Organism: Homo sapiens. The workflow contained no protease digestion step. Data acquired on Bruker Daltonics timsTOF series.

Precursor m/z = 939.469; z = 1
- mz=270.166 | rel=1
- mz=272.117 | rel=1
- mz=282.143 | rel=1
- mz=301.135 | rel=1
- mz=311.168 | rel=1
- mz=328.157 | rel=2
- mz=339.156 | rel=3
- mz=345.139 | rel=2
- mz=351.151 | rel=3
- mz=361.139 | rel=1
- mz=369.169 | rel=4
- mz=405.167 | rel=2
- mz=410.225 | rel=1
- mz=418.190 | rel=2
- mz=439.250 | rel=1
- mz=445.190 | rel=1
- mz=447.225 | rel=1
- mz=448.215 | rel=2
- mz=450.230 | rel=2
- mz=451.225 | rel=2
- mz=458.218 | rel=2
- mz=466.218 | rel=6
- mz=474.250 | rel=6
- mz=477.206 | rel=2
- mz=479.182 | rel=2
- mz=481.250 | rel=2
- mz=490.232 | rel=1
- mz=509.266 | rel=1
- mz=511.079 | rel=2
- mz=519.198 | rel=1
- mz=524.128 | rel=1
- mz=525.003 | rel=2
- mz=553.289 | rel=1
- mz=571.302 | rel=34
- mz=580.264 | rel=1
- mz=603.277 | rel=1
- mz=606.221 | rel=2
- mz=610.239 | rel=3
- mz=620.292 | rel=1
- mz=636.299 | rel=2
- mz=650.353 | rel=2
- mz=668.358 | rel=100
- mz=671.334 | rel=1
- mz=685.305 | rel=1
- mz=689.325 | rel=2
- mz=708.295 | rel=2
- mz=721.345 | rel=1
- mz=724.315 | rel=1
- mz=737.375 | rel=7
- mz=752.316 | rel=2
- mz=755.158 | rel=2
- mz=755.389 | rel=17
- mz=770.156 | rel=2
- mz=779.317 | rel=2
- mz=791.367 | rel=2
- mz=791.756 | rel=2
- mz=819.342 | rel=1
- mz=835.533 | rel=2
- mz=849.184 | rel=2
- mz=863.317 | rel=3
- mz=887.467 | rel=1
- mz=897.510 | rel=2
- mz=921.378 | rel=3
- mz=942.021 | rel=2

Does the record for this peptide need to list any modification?
Nope.

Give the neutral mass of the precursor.
Applying (m/z − 1.00728) × 1 yields 938.462 Da.

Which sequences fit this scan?
SPSPPPGTSL (99%)

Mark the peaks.
* 474.250 = y5
* 571.302 = y6 +P
* 668.358 = y7 +P
* 755.389 = y8 +S
* 272.117 = b3 +SPS
* 369.169 = b4 +P
* 466.218 = b5 +P
* 620.292 = b7 +PG
* 721.345 = b8 +T
* 553.289 = y6-H2O
* 650.353 = y7-H2O
* 737.375 = y8-H2O
* 448.215 = b5-H2O
* 282.143 = int PSP
* 450.230 = int PPPGT

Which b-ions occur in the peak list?
b3, b4, b5, b7 and b8.